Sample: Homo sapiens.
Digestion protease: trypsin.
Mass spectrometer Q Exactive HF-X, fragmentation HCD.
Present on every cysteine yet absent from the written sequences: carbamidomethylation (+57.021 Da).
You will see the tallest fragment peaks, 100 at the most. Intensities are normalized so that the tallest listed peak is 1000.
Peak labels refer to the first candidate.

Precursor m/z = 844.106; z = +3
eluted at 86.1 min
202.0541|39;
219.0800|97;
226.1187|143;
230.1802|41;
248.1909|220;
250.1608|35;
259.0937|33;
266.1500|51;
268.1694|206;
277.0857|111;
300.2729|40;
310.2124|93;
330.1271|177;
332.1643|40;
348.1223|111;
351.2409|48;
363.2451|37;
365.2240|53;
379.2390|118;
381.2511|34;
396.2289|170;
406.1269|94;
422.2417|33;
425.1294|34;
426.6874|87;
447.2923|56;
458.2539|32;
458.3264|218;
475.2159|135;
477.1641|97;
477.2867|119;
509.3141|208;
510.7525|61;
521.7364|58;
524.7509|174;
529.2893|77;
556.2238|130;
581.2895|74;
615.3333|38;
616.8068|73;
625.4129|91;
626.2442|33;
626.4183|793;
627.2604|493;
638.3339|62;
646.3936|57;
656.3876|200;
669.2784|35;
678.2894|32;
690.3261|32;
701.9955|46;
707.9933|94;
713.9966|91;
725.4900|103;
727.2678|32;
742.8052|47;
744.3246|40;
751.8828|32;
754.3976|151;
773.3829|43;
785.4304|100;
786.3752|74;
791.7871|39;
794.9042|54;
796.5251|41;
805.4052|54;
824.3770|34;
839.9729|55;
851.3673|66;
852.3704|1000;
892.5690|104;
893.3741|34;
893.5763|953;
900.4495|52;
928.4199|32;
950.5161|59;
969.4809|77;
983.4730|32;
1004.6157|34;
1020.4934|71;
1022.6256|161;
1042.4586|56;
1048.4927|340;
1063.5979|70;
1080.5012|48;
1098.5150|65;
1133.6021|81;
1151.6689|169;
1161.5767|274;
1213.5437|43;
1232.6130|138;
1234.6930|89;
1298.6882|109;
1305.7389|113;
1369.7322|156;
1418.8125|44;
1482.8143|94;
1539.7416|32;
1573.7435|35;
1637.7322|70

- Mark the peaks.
  y2 +PK(+4) = 248.1909 | y4 +PL = 458.3264 | y6 +PA = 626.4183 | y7 +V = 725.4900 | y7²⁺ = 363.2451 | y8 +A = 796.5251 | y9 +P = 893.5763 | y9²⁺ = 447.2923 | y10 +E = 1022.6256 | y11 +E = 1151.6689 | y12 +M(ox) = 1298.6882 | y13 +A = 1369.7322 | y14 +I = 1482.8143 | y16²⁺ +PV = 839.9729 | b2 +R(+6)S(ph) = 330.1271 | b4 +PE = 556.2238 | b5 +A = 627.2604 | b7 +PQ = 852.3704 | b7²⁺ = 426.6874 | b8²⁺ +P = 475.2159 | b9 +V = 1048.4927 | b9²⁺ = 524.7509 | b10 +I = 1161.5767 | b10²⁺ = 581.2895 | b11 +A = 1232.6130 | b11²⁺ = 616.8068 | b12²⁺ +M(ox) = 690.3261 | b14 +EE = 1637.7322 | y2-H2O = 230.1802 | y10-H2O = 1004.6157 | y12-CH4SO = 1234.6930 | y13-CH4SO = 1305.7389 | y14-CH4SO = 1418.8125 | b5-H3PO4 = 529.2893 | b7-H3PO4 = 754.3976 | b9-H3PO4 = 950.5161 | b10-H3PO4 = 1063.5979 | b14-H3PO4 = 1539.7416 | b14-CH4SO = 1573.7435 | a7 = 824.3770 | a9 = 1020.4934 | AM(ox) internal = 219.0800 | PQ internal = 226.1187 | EE internal = 259.0937 | PAP internal = 266.1500 | M(ox)E internal = 277.0857 | PVI internal = 310.2124 | IAM(ox) internal = 332.1643 | AM(ox)E internal = 348.1223 | PVIA internal = 381.2511 | M(ox)EE internal = 406.1269 | PQPV internal = 422.2417 | AM(ox)EE internal = 477.1641

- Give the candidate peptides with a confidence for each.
  1. R(+6)S(ph)PEAPQPVIAM(ox)EEPAVPAPLPK(+4), 99%

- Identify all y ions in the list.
  y2, y4, y6, y7, y8, y9, y10, y11, y12, y13, y14 and y16.

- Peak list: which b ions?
  b2, b4, b5, b7, b8, b9, b10, b11, b12 and b14.